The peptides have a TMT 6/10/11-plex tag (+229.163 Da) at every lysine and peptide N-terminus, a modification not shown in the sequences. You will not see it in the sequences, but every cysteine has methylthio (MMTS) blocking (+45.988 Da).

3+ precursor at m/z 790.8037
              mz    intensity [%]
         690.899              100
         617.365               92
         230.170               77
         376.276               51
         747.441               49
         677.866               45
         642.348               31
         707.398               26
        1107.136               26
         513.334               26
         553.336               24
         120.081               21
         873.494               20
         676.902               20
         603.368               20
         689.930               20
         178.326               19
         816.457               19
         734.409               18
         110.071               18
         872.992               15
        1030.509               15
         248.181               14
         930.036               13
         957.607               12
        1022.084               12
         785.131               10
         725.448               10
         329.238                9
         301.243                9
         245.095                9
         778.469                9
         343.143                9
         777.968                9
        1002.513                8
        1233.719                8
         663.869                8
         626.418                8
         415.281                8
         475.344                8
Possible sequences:
- VTSIADRLNVDFALIHK: strong, 90%
Formula: C102[13C]8H182N26[15N]2O29 | Matched intensity: 35% | Precursor neutral mass: 2369.389 Da | Order not fixed by the main ion series: T2-D6, R7-D11, F12-L14
Peak annotations: cleaved tag (230.170), y1 (376.276), b11^2 (707.398), y2 (513.334), immonium F (120.081), b14^2+i (873.494), immonium H (110.071), b14^2 (872.992), y6 (957.607), parent-NH3^3 (785.131), b1 (329.238), a1 (301.243), y11^2+i (778.469), y11^2 (777.968), y3 (626.418)

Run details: The sample is from Mus musculus. Experimental condition: strain: C57BL/6J; material: quadriceps muscle; extract: TiO2 phosphopeptide enrichment (acetyl-lysine flow-through); sex: male; mixed groups: young, aged, aged + Corylin, pooled reference. The proteins had been digested by trypsin. Recorded on Orbitrap Fusion Lumos.